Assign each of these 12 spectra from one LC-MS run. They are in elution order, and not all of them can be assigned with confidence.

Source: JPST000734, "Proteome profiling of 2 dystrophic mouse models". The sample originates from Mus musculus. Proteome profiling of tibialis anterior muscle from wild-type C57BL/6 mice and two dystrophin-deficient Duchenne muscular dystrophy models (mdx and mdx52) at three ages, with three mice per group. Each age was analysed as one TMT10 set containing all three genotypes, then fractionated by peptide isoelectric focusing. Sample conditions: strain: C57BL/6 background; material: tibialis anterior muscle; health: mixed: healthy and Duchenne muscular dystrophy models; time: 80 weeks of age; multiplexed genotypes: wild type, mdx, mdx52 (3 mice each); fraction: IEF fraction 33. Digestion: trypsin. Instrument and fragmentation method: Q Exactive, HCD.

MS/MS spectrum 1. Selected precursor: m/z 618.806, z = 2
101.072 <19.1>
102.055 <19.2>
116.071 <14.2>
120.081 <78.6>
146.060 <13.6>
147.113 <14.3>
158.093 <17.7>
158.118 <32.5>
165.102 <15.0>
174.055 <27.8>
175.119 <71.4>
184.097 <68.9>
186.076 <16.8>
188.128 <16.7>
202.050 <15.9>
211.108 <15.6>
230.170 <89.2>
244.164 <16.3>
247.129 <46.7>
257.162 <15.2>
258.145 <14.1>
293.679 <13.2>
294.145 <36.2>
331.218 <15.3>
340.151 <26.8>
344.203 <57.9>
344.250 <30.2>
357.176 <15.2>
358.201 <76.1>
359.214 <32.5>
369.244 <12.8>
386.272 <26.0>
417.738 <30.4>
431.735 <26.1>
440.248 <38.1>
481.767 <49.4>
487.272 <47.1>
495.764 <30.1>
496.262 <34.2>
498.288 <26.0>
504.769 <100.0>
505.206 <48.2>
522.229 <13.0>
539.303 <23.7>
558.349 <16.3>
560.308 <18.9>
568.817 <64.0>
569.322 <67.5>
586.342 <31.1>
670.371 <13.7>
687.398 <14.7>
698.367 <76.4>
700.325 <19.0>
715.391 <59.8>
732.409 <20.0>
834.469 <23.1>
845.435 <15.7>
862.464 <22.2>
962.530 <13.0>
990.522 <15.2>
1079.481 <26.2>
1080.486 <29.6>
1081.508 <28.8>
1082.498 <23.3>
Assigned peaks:
175.119,y1 +R
522.229,y3 +W(+31.99)E
359.214,b1 +(+229.16)-E
487.272,b2 +Q
586.342,b3 +V
715.391,b4 +E
158.093,y1-NH3
505.206,y3-NH3
569.322,b3-NH3
331.218,a1
558.349,a3
357.176,internal-QVE
101.072,Q immonium
102.055,E immonium
230.170,tag ion
Interpretation: (+229.16)-EQVEW(+31.99)ER
Est. probability: 0.85
Lower-ranked matches: something else (0.15)
Intensity explained: 27% | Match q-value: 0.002 | Protein match: Protein enabled homolog (Enah, Q03173)

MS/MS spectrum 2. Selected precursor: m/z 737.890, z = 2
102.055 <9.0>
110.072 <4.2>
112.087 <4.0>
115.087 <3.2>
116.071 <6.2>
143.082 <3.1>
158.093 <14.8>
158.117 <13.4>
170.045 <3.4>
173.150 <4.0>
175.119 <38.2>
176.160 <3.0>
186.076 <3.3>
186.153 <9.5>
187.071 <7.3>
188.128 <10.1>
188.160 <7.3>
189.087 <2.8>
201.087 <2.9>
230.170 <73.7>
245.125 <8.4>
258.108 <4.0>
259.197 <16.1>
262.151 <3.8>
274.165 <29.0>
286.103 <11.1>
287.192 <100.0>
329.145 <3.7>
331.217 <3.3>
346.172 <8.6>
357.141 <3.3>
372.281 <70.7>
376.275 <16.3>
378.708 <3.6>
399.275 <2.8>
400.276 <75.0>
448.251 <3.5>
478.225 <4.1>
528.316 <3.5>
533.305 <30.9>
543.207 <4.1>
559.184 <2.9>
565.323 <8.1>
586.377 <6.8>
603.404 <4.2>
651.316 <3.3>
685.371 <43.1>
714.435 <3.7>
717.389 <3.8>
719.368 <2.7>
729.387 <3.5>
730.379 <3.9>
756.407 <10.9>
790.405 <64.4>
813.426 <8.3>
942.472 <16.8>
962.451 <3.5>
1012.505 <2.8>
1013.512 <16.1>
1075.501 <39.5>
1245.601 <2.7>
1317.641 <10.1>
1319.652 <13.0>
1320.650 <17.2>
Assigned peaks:
175.119,y1 +R
262.151,y2 +S
533.305,y5 +AVT
719.368,y7 +GE
790.405,y8 +A
962.451,y10 +GD
1075.501,y11 +P(+15.99)
287.192,b1 +(+229.16)-G
400.276,b2 +L
685.371,b5 +P(+15.99)GD
756.407,b6 +A
813.426,b7 +G
942.472,b8 +E
1013.512,b9 +A
158.093,y1-NH3
245.125,y2-NH3
346.172,y3-NH3
259.197,a1
372.281,a2
187.071,internal-DA
189.087,internal-TS
201.087,internal-EA
258.108,internal-AGE
286.103,internal-P(+15.99)GD
329.145,internal-AGEA
357.141,internal-P(+15.99)GDA
543.207,internal-P(+15.99)GDAGE
102.055,E immonium
112.087,R-NH3 immonium
230.170,tag ion
Interpretation: (+229.16)-GLP(+15.99)GDAGEAVTSR
Est. probability: 0.90
Intensity explained: 76% | Protein match: Collagen alpha-4(IV) chain (Col4a4, Q9QZR9)

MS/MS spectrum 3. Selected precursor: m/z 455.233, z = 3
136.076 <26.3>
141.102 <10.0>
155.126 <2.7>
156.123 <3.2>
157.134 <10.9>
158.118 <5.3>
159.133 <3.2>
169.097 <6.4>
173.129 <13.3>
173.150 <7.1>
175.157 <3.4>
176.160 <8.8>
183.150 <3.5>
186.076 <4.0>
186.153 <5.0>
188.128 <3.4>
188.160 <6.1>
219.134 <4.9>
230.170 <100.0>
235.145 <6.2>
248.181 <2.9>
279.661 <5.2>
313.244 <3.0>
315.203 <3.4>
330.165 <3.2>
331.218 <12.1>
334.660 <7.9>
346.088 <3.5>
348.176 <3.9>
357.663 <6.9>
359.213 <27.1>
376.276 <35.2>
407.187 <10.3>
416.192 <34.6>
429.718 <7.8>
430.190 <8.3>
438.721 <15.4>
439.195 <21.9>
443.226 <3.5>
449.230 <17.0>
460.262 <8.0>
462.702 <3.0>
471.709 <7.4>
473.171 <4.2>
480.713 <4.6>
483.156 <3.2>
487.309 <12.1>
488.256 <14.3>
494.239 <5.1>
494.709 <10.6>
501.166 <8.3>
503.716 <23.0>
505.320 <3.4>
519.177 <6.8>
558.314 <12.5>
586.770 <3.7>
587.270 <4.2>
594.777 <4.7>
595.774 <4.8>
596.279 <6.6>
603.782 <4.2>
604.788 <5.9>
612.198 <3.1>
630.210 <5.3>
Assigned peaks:
376.276,y1 +K(+229.16)
438.721,y5^2
359.213,b1 +(+229.16)-E
488.256,b2 +E
429.718,y5-H2O^2
494.239,y6-H2O^2
331.218,a1
460.262,a2
449.230,precursor-H2O^3
501.166,internal-AVYE(+37.95)
136.076,Y immonium
230.170,tag ion
Interpretation: (+229.16)-EEAVYEK(+229.16) + a calcium ion in place of two protons (+37.947 Da) (site open)
Est. probability: 0.45
Lower-ranked matches: (+229.16)-EEPDC(+57.02)QK(+229.16) (0.35); something else (0.20)
Another sequence also explains some of the peaks.

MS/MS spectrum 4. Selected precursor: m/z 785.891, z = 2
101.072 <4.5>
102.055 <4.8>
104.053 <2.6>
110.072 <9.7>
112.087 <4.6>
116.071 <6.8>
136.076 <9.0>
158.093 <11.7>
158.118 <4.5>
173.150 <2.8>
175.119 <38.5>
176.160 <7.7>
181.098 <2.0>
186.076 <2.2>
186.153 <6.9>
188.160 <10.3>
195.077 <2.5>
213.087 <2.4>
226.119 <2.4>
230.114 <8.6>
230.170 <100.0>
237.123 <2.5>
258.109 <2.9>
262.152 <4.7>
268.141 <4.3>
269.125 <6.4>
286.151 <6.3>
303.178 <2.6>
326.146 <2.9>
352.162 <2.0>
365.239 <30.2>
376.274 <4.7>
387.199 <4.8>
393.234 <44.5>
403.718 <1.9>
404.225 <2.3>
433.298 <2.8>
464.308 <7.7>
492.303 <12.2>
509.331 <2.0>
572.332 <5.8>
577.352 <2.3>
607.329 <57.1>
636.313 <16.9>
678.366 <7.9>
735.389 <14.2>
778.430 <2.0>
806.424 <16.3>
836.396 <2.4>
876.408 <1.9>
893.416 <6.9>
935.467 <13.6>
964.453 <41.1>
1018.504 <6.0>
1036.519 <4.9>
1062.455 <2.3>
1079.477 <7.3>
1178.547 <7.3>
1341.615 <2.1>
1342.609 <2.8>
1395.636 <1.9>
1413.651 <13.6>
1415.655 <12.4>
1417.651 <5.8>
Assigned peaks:
175.119,y1 +R
303.178,y2 +Q
404.225,y3 +T
636.313,y5 +TM
836.396,y7 +AE
893.416,y8 +G
964.453,y9 +A
1079.477,y10 +D
1178.547,y11 +V
393.234,b1 +(+229.16)-Y
492.303,b2 +V
607.329,b3 +D
678.366,b4 +A
735.389,b5 +G
806.424,b6 +A
935.467,b7 +E
1036.519,b8 +T
158.093,y1-NH3
286.151,y2-NH3
387.199,y3-NH3
1062.455,y10-NH3
1018.504,b8-H2O
365.239,a1
464.308,a2
778.430,a6
230.114,internal-TQ
258.109,internal-GAE
101.072,Q immonium
102.055,E immonium
104.053,M immonium
112.087,R-NH3 immonium
136.076,Y immonium
230.170,tag ion
Interpretation: (+229.16)-YVDAGAETMTQR
Est. probability: 0.99
Intensity explained: 78% | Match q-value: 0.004 | Protein match: Adenylate kinase isoenzyme 1 (Ak1, Q9R0Y5) | Specificity: one end was not made by the enzyme

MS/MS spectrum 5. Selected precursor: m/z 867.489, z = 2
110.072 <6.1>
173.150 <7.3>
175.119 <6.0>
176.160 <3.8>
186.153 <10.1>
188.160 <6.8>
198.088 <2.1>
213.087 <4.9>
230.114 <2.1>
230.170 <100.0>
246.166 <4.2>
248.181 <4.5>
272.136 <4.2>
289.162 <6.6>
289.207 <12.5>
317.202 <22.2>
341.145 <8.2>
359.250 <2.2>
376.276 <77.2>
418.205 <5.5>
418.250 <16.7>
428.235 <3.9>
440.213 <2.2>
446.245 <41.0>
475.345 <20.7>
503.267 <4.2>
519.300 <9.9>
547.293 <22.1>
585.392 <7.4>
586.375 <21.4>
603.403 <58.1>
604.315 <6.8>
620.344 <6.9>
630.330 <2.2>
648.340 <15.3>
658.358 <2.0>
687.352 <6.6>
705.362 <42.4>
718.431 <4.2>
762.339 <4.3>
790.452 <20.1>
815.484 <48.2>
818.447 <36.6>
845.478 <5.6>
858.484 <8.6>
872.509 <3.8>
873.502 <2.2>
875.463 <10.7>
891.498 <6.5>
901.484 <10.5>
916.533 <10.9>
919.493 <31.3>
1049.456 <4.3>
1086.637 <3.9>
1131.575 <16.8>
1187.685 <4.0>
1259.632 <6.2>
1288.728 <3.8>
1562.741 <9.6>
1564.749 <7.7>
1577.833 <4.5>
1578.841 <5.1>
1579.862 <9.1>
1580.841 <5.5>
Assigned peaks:
376.276,y1 +K(+229.16)
475.345,y2 +V
603.403,y3 +Q
718.431,y4 +D
815.484,y5 +P
916.533,y6 +T
1086.637,y8 +GL
1187.685,y9 +T
1288.728,y10 +T
317.202,b1 +(+229.16)-S
446.245,b2 +E
547.293,b3 +T
648.340,b4 +T
705.362,b5 +G
818.447,b6 +L
919.493,b7 +T
1131.575,b9 +PD
1259.632,b10 +Q
359.250,y1-NH3
585.392,y3-H2O
586.375,y3-NH3
428.235,b2-H2O
630.330,b4-H2O
687.352,b5-H2O
901.484,b7-H2O
289.207,a1
418.250,a2
519.300,a3
620.344,a4
790.452,a6
891.498,a7
858.484,precursor-H2O^2
213.087,internal-PD
341.145,internal-PDQ
440.213,internal-PDQV
230.170,tag ion
Interpretation: (+229.16)-SETTGLTPDQVK(+229.16)
Est. probability: 0.99
Intensity explained: 82% | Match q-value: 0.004 | Protein match: Sarcoplasmic/endoplasmic reticulum calcium ATPase 1 (Atp2a1, Q8R429) | Specificity: one end was not made by the enzyme

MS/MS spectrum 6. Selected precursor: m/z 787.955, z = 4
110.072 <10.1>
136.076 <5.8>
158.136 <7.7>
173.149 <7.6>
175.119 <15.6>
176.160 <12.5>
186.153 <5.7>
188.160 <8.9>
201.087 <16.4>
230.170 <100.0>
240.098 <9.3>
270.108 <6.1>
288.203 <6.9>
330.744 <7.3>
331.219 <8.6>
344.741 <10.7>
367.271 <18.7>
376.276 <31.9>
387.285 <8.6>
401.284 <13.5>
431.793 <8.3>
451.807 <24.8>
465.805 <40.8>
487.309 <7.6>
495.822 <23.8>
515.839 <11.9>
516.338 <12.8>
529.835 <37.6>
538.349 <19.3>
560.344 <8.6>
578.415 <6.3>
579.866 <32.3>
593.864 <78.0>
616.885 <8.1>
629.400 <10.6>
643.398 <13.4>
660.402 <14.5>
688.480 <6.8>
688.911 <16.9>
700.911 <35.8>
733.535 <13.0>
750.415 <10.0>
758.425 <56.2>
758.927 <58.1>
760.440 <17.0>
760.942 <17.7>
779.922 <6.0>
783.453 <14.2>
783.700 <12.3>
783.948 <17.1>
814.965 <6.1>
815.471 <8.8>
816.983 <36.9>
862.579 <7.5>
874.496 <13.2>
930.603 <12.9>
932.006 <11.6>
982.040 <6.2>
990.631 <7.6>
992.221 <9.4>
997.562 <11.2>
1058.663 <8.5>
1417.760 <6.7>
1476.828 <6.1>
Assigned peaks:
376.276,y1 +K(+229.16)
733.535,y2 +K(+229.16)
367.271,y2^2
616.885,y7^2
760.440,y9^2 +TW
816.983,y10^2 +L
982.040,y14^2
1058.663,b6
529.835,b6^2
593.864,b8^2 +AG
758.927,b12^2
815.471,b13^2 +L
700.911,y8-H2O^2
750.415,b12-NH3^2
783.453,precursor-H2O^4
783.700,precursor-NH3^4
230.170,tag ion
760.942,y9^2 M+1
783.948,precursor-NH3^4 M+1
Interpretation: (+229.16)-MAK(+229.16)S(-18.01)SLAGSDGALTWVNNATK(+229.16)K(+229.16)
Est. probability: 0.15
Lower-ranked matches: (+229.16)-MAK(+229.16)SS(-18.01)LAGSDGALTWVNNATK(+229.16)K(+229.16) (0.15); something else (0.70)
The peaks do not settle the modification site.

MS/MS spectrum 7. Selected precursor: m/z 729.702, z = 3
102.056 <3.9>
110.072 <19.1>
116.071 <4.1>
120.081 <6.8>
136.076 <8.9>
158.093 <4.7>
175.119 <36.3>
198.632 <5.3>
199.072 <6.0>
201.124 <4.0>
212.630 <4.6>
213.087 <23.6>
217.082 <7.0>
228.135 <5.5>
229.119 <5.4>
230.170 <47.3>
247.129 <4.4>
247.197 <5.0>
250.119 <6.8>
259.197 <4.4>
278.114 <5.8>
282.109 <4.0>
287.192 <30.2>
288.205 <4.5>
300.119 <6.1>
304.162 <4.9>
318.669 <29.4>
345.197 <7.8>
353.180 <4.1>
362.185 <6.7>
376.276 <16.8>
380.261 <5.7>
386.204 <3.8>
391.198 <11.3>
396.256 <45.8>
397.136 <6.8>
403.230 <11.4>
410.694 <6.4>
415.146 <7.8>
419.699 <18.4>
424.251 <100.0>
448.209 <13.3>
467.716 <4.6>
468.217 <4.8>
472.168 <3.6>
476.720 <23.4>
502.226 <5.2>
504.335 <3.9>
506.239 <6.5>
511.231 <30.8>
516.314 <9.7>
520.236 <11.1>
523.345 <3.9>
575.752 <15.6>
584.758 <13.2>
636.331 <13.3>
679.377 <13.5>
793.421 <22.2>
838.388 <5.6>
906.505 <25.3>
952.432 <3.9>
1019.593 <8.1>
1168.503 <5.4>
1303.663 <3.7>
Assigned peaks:
175.119,y1 +R
304.162,y2 +E
403.230,y3 +V
516.314,y4 +I
679.377,y5 +Y
793.421,y6 +N
906.505,y7 +I
1019.593,y8 +I
287.192,b1 +(+229.16)-G
424.251,b2 +H
212.630,b2^2
636.331,b4 +PD
318.669,b4^2
362.185,b5^2 +S
838.388,b6 +D
419.699,b6^2
448.209,b7^2 +G
952.432,b8 +G
476.720,b8^2
520.236,b9^2 +S
1168.503,b10 +E
584.758,b10^2
158.093,y1-NH3
386.204,y3-NH3
353.180,b5-H2O^2
410.694,b6-H2O^2
467.716,b8-H2O^2
511.231,b9-H2O^2
575.752,b10-H2O^2
259.197,a1
396.256,a2
199.072,internal-SE-H2O
201.124,internal-VE-CO
213.087,internal-PD
217.082,internal-SE
228.135,internal-IN
229.119,internal-VE
250.119,internal-NY-CO
278.114,internal-NY
282.109,internal-PDS-H2O
300.119,internal-PDS
391.198,internal-INY
415.146,internal-PDSD
472.168,internal-PDSDG
102.056,E immonium
110.072,H immonium
136.076,Y immonium
230.170,tag ion
468.217,b8-H2O^2 M+1
Interpretation: (+229.16)-GHPDSDGGSEIINYIVER
Est. probability: 0.99
Intensity explained: 89% | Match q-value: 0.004 | Protein match: Titin (Ttn, A2ASS6) | Specificity: one end was not made by the enzyme

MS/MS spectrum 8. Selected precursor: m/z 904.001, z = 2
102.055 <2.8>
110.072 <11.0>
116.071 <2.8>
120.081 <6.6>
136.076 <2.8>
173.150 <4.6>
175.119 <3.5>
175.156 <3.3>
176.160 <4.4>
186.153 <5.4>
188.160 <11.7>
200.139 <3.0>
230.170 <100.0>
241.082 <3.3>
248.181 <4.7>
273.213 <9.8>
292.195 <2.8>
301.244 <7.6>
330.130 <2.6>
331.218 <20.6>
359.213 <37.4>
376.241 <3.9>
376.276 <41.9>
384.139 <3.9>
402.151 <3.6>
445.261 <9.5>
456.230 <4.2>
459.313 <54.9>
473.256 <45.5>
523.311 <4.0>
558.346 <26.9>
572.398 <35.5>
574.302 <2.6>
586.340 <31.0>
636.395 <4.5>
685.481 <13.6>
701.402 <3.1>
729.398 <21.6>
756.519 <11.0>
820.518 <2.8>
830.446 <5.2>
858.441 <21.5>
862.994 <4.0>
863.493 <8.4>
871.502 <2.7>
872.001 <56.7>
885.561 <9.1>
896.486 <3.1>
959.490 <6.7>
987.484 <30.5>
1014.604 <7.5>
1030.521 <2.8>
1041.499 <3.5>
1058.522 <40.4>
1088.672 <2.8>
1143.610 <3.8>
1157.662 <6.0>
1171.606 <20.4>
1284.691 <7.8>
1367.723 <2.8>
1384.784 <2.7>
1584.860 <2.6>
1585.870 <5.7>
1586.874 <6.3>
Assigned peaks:
376.276,y1 +K(+229.16)
523.311,y2 +M(+15.99)
636.395,y3 +I
820.518,y5 +AI
359.213,b1 +(+229.16)-E
473.256,b2 +N
586.340,b3 +L
729.398,b4 +E(+14.02)
858.441,b5 +E
987.484,b6 +E
1058.522,b7 +A
1171.606,b8 +I
1284.691,b9 +I
459.313,y2-CH4SO
572.398,y3-CH4SO
685.481,y4-CH4SO
756.519,y5-CH4SO
885.561,y6-CH4SO
1014.604,y7-CH4SO
1157.662,y8-CH4SO
1384.784,y10-CH4SO
456.230,b2-NH3
1041.499,b7-NH3
1367.723,b10-CH4SO
331.218,a1
445.261,a2
558.346,a3
701.402,a4
830.446,a5
959.490,a6
1030.521,a7
1143.610,a8
872.001,precursor-CH4SO^2
330.130,internal-EEA
384.139,internal-E(+14.02)EE-H2O
402.151,internal-E(+14.02)EE
102.055,E immonium
230.170,tag ion
Interpretation: (+229.16)-ENLE(+14.02)EEAIIM(+15.99)K(+229.16)
Est. probability: 0.90
Intensity explained: 85% | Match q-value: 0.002 | Protein match: NADH dehydrogenase [ubiquinone] 1 alpha subcomplex subunit 13 (Ndufa13, Q9ERS2)

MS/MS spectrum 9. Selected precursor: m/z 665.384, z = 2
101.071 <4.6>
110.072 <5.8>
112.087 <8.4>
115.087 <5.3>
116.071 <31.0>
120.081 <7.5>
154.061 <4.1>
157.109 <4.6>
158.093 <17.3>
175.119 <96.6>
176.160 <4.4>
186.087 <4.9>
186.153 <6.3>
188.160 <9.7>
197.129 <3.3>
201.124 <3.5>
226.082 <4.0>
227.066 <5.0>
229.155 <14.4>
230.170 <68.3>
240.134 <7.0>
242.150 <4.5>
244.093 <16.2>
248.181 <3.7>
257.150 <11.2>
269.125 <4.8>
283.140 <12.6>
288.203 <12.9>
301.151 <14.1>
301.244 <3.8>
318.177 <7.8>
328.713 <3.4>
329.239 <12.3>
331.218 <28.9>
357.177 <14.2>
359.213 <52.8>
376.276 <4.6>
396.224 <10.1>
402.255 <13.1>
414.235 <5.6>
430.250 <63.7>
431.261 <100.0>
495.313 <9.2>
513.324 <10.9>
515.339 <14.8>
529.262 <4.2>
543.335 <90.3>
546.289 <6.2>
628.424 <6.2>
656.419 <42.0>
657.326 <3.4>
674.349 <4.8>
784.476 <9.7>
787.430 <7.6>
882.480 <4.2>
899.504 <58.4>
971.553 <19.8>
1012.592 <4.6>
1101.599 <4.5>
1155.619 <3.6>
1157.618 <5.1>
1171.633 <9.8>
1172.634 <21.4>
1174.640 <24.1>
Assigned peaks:
175.119,y1 +R
318.177,y2 +E(+14.02)
431.261,y3 +L
546.289,y4 +D
674.349,y5 +Q
787.430,y6 +I
971.553,y8 +AL
359.213,b1 +(+229.16)-E
430.250,b2 +A
543.335,b3 +L
656.419,b4 +I
784.476,b5 +Q
899.504,b6 +D
1012.592,b7 +L
157.109,y1-H2O
158.093,y1-NH3
301.151,y2-NH3
414.235,y3-NH3
529.262,y4-NH3
657.326,y5-NH3
882.480,b6-NH3
331.218,a1
402.255,a2
515.339,a3
628.424,a4
229.155,internal-LE(+14.02)-CO
242.150,internal-IQ
244.093,internal-QD
257.150,internal-LE(+14.02)
357.177,internal-IQD
101.071,Q immonium
112.087,R-NH3 immonium
230.170,tag ion
Interpretation: (+229.16)-EALIQDLE(+14.02)R
Est. probability: 0.90
Intensity explained: 76% | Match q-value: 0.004 | Protein match: Myotilin (Myot, Q9JIF9)

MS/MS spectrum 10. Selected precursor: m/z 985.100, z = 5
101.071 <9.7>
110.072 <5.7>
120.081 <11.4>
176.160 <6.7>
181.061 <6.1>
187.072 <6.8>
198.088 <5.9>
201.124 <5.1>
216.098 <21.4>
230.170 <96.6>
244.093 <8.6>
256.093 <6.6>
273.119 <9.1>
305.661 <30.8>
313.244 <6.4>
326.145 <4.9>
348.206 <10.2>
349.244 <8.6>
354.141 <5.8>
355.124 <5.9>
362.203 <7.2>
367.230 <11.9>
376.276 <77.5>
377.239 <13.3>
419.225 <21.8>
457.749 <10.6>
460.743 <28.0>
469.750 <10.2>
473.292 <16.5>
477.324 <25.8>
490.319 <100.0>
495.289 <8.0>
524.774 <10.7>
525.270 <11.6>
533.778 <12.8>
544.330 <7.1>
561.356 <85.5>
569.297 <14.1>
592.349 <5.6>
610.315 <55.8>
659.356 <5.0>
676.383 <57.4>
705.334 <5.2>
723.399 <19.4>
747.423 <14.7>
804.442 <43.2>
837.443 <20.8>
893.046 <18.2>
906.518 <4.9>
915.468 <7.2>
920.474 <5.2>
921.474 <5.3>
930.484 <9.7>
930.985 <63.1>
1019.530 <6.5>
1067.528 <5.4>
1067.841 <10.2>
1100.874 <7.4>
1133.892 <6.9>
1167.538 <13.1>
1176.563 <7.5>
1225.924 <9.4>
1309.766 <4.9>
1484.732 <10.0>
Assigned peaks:
376.276,y1 +K(+229.16)
490.319,y2 +N
561.356,y3 +A
676.383,y4 +D
747.423,y5 +A
804.442,y6 +G
1019.530,y8 +SQ
367.230,b1 +(+229.16)-H
495.289,b3 +GA
610.315,b4 +D
305.661,b4^2
723.399,b5 +I
362.203,b5^2
837.443,b6 +N
419.225,b6^2
469.750,b7^2 +T
533.778,b8^2 +Q
569.297,b9^2 +A
1176.563,b29^3
473.292,y2-NH3
544.330,y3-NH3
659.356,y4-NH3
915.468,y7-NH3
457.749,y7-H2O^2
920.474,b7-H2O
460.743,b7-H2O^2
524.774,b8-H2O^2
525.270,b8-NH3^2
705.334,b12-NH3^2
187.072,internal-AD
198.088,internal-NT-H2O
201.124,internal-LS
216.098,internal-NT
244.093,internal-NE
273.119,internal-SQG
101.071,Q immonium
110.072,H immonium
120.081,F immonium
230.170,tag ion
921.474,b7-H2O M+1
Interpretation: (+229.16)-HGADINTQASDSASALYEASK(+229.16)NEHEDVVEFLLSQGADANK(+229.16) via the M+2 peak
Est. probability: 0.85
Lower-ranked matches: something else (0.15)
Intensity explained: 77% | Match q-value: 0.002 | Protein match: Ankyrin repeat and SOCS box protein 2 (Asb2, Q8K0L0)

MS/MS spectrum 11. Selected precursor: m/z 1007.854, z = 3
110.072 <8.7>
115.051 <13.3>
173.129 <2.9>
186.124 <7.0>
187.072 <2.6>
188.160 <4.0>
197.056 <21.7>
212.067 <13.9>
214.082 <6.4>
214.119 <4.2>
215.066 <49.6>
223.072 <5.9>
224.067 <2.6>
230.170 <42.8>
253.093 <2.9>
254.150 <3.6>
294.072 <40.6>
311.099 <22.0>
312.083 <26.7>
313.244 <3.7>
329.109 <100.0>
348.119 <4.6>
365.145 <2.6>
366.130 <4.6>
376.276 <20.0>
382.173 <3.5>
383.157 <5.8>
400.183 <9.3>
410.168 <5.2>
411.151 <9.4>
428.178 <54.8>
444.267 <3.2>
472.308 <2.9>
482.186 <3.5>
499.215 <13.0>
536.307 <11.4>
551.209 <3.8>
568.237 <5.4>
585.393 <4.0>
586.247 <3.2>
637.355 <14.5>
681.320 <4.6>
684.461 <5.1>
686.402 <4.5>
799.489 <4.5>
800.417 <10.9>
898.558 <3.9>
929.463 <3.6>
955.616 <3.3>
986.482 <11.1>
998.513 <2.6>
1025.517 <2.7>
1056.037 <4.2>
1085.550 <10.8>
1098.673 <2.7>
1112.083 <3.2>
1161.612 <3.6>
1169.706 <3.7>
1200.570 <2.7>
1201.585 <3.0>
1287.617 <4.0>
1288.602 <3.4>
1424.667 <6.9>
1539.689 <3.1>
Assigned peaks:
376.276,y1 +K(+229.16)
536.307,y2 +C(+57.02)
637.355,y3 +T
800.417,y4 +Y
929.463,y5 +E
986.482,y6 +G
1085.550,y7 +V
1200.570,y8 +D
1287.617,y9 +S
1424.667,y10 +H
1539.689,y11 +D
110.072,H immonium
230.170,tag ion
Interpretation: (+229.16)-NNVASLVINK(+100.02)VDHSDVGEYTC(+57.02)K(+229.16) via the M+1 peak
Est. probability: 0.90
Intensity explained: 22% | Protein match: Titin (Ttn, A2ASS6)

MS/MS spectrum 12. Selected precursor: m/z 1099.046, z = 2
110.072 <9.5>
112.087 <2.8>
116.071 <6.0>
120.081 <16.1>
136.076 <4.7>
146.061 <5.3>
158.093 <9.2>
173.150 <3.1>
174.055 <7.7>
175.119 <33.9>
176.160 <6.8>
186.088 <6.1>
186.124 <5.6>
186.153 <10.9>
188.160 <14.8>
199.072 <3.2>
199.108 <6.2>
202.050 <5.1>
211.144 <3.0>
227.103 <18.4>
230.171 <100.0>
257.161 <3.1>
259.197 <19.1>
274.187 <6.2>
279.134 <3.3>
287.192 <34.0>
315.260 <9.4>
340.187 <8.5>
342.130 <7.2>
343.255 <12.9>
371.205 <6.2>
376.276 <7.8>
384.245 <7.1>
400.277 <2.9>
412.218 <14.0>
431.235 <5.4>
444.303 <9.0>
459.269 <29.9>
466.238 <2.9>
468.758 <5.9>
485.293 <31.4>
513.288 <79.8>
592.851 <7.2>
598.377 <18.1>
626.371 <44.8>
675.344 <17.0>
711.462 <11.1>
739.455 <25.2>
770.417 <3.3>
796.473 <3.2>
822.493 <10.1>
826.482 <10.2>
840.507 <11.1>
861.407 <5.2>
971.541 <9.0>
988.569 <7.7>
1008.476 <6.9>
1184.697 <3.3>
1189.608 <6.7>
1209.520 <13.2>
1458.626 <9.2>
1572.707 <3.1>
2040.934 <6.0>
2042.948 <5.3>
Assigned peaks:
175.119,y1 +R
274.187,y2 +V
459.269,y4 +AN
675.344,y6 +SE
861.407,y8 +GE
1008.476,y9 +F
1458.626,y12 +TMW(+31.99)
287.192,b1 +(+229.16)-G
384.245,b2 +P
513.288,b3 +E
626.371,b4 +L
739.455,b5 +L
840.507,b6 +T
971.541,b7 +M
1189.608,b8 +W(+31.99)
158.093,y1-NH3
257.161,y2-NH3
371.205,y3-NH3
1209.520,y10-NH3
822.493,b6-H2O
259.197,a1
485.293,a3
598.377,a4
711.462,a5
186.088,internal-AN
199.108,internal-PE-CO
227.103,internal-PE
340.187,internal-PEL
112.087,R-NH3 immonium
120.081,F immonium
230.171,tag ion
Interpretation: (+229.16)-GPELLTMW(+31.99)FGESEANVR
Est. probability: 0.90
Intensity explained: 74% | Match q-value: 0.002 | Protein match: Transitional endoplasmic reticulum ATPase (Vcp, Q01853)